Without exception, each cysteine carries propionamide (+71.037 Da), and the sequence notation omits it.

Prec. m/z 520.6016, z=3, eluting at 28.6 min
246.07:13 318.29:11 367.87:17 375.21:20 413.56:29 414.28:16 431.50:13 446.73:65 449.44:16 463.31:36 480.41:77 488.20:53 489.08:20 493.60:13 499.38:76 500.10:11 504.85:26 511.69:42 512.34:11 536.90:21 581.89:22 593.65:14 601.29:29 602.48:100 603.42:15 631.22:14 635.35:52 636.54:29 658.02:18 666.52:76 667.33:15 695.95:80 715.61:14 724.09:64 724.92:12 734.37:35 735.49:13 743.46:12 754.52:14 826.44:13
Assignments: 602.48: y4, 480.41: y7^2, 536.90: y8^2, 488.20: b4, 601.29: b5, 489.08: b4 iso1, 603.42: y4 iso1
Proposed sequence: MLDQLDEIDRRR
Conf.: 0.50
Neutral mass: 1558.783 Da

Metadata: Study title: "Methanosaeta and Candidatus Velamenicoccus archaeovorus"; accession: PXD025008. Sample details: run type: fraction series; organism: Methanosaeta and Candidatus Velamenicoccus archaeovorus (enrichment culture); material: cells; medium: methanogenic medium with limonene as carbon source; extract: 10 000 S pellet (10kS cells); fraction: gel slice 04. The peptides come from proteins digested with trypsin. Setup: LTQ Orbitrap Velos, CID. Fragment masses are of low resolution, good to about 0.5 m/z.